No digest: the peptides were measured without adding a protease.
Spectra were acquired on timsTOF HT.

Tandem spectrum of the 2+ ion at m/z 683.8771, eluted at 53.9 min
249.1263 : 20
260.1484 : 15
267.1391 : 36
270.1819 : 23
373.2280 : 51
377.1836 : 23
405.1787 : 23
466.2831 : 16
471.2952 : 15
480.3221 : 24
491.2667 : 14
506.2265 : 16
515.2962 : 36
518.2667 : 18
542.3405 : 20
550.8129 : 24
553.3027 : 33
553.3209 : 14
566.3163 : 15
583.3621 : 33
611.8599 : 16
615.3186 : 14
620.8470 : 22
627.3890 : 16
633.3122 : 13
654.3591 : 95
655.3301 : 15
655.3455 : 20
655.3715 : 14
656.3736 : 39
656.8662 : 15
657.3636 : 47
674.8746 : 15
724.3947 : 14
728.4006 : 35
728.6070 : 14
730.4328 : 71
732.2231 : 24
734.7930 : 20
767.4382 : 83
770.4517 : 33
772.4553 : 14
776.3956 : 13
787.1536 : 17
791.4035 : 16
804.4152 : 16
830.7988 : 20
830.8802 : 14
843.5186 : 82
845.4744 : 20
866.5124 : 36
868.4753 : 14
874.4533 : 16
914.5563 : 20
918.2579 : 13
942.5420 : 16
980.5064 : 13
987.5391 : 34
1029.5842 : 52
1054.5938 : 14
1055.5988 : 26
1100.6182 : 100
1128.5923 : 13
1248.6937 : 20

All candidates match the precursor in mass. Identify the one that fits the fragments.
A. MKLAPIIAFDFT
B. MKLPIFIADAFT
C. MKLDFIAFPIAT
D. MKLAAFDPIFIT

B, sequence MKLPIFIADAFT. Matches among the b and y ions: 4 for A, 10 for B, 1 for C and 4 for D.

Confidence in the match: confident
Identified fragments:
m/z 249.13: y2-H2O
m/z 267.14: y2
m/z 373.23: b3
m/z 405.18: internal ADAF
m/z 471.30: internal LPIF
m/z 506.23: y5-H2O
m/z 515.30: b9²⁺
m/z 550.81: b10²⁺
m/z 583.36: b5
m/z 657.36: internal PIFIAD
m/z 674.87: parent-H2O²⁺
m/z 730.43: b6
m/z 843.52: b7
m/z 914.56: b8
m/z 1029.58: b9
m/z 1100.62: b10